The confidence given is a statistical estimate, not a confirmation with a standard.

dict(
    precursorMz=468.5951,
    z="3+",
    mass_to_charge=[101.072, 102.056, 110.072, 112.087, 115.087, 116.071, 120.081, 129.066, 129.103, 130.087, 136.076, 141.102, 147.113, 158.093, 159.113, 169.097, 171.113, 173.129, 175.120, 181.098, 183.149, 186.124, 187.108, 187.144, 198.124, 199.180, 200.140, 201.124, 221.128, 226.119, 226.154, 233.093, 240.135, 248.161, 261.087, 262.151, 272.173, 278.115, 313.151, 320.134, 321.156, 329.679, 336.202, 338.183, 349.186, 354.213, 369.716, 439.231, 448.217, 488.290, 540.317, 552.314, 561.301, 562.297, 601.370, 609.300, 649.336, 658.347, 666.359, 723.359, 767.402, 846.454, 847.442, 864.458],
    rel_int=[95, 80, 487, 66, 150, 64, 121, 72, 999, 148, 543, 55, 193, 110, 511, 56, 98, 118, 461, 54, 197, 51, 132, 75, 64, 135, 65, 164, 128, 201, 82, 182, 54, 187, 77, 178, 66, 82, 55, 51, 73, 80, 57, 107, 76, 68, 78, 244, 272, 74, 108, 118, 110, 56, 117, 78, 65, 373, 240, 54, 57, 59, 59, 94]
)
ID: SVKPQPTNITYR
Confidence in the match: almost certain
Monoisotopic mass: 1402.7569 Da
Cleavages seen: 8 of 11
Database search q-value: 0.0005
Protein match: Replication protein A-2 (rpa-2, Q7S8S2)
Location: 74-85
Measured neutral mass: 1402.763 Da
Explained peaks:
ion	m/z
Q immonium	101.072
R-NH3 immonium	112.087
Y immonium	136.076
y1-NH3	158.093
a2	159.113
b2-H2O	169.097
y1	175.120
b2	187.108
b5-NH3^2	262.151
internal PTN	313.151
y2-NH3	321.156
y2	338.183
internal KPQ	354.213
b7^2	369.716
y3	439.231
b5	540.317
y4	552.314
y5-NH3	649.336
y5	666.359
y6	767.402
y7-H2O	846.454
y7-NH3	847.442
y7	864.458

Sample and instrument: The sample under study is from Neurospora crassa. The peptides come from proteins digested with trypsin. These spectra were measured on Q Exactive.